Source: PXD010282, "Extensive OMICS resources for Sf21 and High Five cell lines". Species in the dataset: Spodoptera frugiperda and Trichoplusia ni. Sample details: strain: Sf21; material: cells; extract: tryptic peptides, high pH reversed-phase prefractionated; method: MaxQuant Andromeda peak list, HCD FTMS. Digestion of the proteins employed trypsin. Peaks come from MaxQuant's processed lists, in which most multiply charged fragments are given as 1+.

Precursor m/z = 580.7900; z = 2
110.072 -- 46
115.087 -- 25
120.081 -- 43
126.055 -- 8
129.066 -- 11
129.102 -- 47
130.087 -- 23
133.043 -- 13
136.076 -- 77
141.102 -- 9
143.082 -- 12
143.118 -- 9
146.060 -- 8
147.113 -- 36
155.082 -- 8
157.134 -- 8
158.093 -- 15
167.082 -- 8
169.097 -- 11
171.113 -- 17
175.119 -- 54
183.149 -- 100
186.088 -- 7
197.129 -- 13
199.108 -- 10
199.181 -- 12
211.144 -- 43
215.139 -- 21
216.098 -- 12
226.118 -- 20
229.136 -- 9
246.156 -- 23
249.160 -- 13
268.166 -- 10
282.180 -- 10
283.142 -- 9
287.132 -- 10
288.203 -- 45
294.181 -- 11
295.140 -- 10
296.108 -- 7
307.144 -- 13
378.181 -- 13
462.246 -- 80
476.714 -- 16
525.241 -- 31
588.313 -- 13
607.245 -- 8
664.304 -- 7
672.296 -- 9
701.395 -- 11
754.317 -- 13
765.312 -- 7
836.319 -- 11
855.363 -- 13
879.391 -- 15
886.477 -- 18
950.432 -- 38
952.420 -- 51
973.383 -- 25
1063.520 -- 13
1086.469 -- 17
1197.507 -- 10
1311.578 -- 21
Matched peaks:
y_1 175.119
y_3 462.246
y_5 664.304
y_7 879.391
y_8 950.432
y_9 1063.520
b_2 211.144
b_3 282.180
y_1-NH3 158.093
a_2 183.149
Proposed sequence: PLANTSDPW(kyn)R 0.90
Modifications: oxidation to kynurenine on W9 | Formula: C50H77N15O17 | Theoretical neutral mass: 1159.5622 Da | Mass error: +2.8 ppm | Share of listed intensity explained: 28% | Cleavages seen: 6 of 9 | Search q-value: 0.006 | Precursor neutral mass: 1159.565 Da | Order not fixed by the main ion series: N4-T5, S6-D7, P8-W9